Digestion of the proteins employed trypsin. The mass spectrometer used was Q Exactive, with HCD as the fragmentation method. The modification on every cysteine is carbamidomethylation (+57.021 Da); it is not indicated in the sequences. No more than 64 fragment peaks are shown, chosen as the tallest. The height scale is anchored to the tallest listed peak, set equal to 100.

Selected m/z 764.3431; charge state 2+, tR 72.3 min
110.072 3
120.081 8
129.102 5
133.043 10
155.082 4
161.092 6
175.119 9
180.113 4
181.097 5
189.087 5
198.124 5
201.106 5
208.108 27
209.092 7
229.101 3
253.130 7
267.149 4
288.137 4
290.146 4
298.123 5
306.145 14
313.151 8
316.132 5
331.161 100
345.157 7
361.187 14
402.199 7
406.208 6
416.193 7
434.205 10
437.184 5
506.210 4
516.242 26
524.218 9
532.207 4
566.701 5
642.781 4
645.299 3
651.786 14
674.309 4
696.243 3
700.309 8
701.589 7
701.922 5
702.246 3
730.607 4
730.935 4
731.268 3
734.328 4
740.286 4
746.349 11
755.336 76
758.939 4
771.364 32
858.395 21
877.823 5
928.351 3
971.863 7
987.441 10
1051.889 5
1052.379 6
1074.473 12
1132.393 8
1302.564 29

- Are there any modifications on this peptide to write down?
  No, none.

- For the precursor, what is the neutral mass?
  1526.672 Da, which is the difference m/z − 1.00728 multiplied by 2.

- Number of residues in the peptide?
  Number of residues: 14.

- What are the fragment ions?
  y1 +R	175.12
y2 +D	290.15
y4 +PE	516.24
y6 +GT	674.31
y7 +P	771.36
y8 +S	858.40
y9 +E	987.44
y10 +S	1074.47
y12 +PM	1302.56
y12 2+	651.79
y13 2+ +P	700.31
y12-H2O 2+	642.78
b2-H2O	208.11
b2-NH3	209.09
b3-NH3	306.15
b4-NH3	437.18
b5-NH3	524.22
b7-NH3	740.29
a2	198.12
prec-H2O 2+	755.34
int(PG)	155.08
int(PM-CO)	201.11
int(PM)	229.10
int(PMS-H2O)	298.12
int(PMS)	316.13
int(PMSES)	532.21

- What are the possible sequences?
  - QPPMSESPGTPEDR (confident, 99%)

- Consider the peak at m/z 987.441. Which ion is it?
  The peak at m/z 987.441 comes from y9, that is, the last 9 residues (ESPGTPEDR), charge 1+.

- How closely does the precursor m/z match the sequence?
  The theoretical value, m/z 764.3408, yields a relative error of +3.0 ppm.

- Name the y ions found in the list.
  y1, y2, y4, y6, y7, y8, y9, y10, y12 and y13.